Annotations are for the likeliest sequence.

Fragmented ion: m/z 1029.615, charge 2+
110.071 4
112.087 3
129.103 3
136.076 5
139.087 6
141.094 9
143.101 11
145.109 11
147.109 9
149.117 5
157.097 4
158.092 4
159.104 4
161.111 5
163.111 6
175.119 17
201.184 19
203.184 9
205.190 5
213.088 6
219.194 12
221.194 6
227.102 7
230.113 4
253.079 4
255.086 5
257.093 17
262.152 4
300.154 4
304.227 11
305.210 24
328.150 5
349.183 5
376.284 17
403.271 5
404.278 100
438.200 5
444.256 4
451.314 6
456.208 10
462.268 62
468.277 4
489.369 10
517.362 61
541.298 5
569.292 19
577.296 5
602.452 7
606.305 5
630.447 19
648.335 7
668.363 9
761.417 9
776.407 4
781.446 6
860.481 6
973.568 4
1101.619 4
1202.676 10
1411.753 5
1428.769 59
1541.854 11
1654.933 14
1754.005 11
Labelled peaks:
m/z 175.119: y1+ +R
m/z 262.152: y2+ +S
m/z 349.183: y3+ +S
m/z 462.268: y4+ +L
m/z 577.296: y5+ +D
m/z 648.335: y6+ +A
m/z 761.417: y7+ +L
m/z 860.481: y8+ +V
m/z 973.568: y9+ +L
m/z 1101.619: y10+ +Q
m/z 1202.676: y11+ +T
m/z 1428.769: y13+ +PE
m/z 1541.854: y14+ +L
m/z 1654.933: y15+ +L
m/z 404.278: b1+ +[+304.2054]-V
m/z 517.362: b2+ +L
m/z 630.447: b3+ +L
m/z 158.092: y1-NH3+
m/z 444.256: y4-H2O+
m/z 1411.753: y13-NH3+
m/z 376.284: a1+
m/z 489.369: a2+
m/z 602.452: a3+
m/z 227.102: int PE
m/z 230.113: int TQ
m/z 300.154: int LAD
m/z 328.150: int PET
m/z 456.208: int PETQ
m/z 569.292: int PETQL
m/z 668.363: int PETQLV
m/z 112.087: R-NH3 immonium
m/z 305.210: cleaved tag
Putative IDs: {"[+304.2054]-VLLPETQLVLADLSSR": "99%"}
Formula: C85[13C]7H160N23[15N]O28
Calculated mass: 2057.2039 Da
Matched intensity: 70%
Backbone bonds with an ion: 14 of 15
Protein: Uncharacterized protein (PTTT1_LOCUS52193, A0A8J9TEU1)
Taxon: Phaeodactylum tricornutum
Neutral mass: 2057.215 Da
Order not shown by the fragments: P4-E5

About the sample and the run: The sample under study is from Phaeodactylum tricornutum. Recorded for this sample: material: cells. Protein cleavage by trypsin. Data were collected on LTQ Orbitrap Velos.